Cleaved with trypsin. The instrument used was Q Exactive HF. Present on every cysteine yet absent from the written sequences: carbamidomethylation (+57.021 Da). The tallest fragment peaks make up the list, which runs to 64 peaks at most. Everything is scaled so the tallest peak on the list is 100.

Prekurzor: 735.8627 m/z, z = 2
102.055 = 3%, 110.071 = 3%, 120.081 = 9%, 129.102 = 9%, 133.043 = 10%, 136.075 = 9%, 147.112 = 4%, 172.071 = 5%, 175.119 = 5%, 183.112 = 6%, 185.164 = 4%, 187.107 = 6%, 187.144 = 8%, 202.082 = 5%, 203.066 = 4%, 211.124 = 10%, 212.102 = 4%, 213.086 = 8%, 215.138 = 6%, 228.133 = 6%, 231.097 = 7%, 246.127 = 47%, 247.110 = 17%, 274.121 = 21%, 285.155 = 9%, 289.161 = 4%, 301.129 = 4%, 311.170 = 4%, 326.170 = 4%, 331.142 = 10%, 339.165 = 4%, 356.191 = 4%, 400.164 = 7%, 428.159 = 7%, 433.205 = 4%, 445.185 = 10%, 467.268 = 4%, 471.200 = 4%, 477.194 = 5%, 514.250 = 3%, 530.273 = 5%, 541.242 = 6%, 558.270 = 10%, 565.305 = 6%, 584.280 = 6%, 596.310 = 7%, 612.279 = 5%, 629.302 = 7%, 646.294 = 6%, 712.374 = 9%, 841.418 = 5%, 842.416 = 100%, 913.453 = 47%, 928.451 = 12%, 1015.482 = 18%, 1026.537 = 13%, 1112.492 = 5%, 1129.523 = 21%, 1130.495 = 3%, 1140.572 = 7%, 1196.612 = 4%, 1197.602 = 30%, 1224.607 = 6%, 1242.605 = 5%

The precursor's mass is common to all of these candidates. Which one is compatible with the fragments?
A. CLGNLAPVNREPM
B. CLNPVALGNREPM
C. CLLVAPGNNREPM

A

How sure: 99%
Annotation:
- 842.416: y7
- 246.127: a2
- 913.453: y8
- 1197.602: y11
- 274.121: b2
- 247.110: y2
- 1026.537: y9
- 133.043: a1
- 445.185: b4
- 558.270: b5
- 331.142: b3
- 285.155: int. LGN
- 1140.572: y10
- 629.302: b6
- 428.159: b4-NH3
- 596.310: int. PVNRE
- 646.294: y5
- 1224.607: b11
- 541.242: b5-NH3
- 228.133: int. NL
- 612.279: b6-NH3
- 172.071: int. GN
- 530.273: a5
- 1196.612: a11
- 311.170: int. PVN
- 356.191: int. GNLA
- 467.268: int. PVNR
- 102.055: imm. E